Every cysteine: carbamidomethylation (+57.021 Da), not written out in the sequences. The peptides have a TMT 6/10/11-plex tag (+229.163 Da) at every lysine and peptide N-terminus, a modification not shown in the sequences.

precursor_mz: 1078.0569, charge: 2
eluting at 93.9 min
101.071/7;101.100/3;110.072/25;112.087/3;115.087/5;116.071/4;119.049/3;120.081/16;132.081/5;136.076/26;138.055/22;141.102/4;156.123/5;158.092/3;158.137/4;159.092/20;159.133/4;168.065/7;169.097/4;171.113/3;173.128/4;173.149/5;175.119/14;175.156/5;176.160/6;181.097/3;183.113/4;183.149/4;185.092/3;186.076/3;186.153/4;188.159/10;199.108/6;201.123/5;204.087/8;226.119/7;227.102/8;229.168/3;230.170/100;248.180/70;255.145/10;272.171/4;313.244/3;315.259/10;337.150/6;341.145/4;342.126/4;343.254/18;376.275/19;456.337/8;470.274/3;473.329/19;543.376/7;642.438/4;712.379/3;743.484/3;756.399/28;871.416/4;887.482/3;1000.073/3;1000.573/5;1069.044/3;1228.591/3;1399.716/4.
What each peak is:
175.119	y1
272.171	y2
470.274	y4
756.399	y7
871.416	y8
343.254	b1
456.337	b2
543.376	b3
642.438	b4
743.484	b5
1399.716	b10
158.092	y1-NH3
255.145	y2-NH3
315.259	a1
1069.044	p-H2O++
101.071	imm. Q
112.087	imm. R-NH3
120.081	imm. F
230.170	tag ion
Peptide candidates: {"IISVTCSFFN(+0.98)SQAPTPR": "99%"}
Modifications: deamidation on N10; Chemical formula: C93[13C]4H152N23[15N]O29S; Theoretical neutral mass: 2154.0982 Da; Protein: Fetuin-B (FETUB, Q58D62); Residues whose order the peaks leave open: C6-F9, S11-A13, P14-T15

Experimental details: Sample: Bos taurus. Recorded for this sample: material: serum. The peptides result from digestion with trypsin. The instrument used was Q Exactive.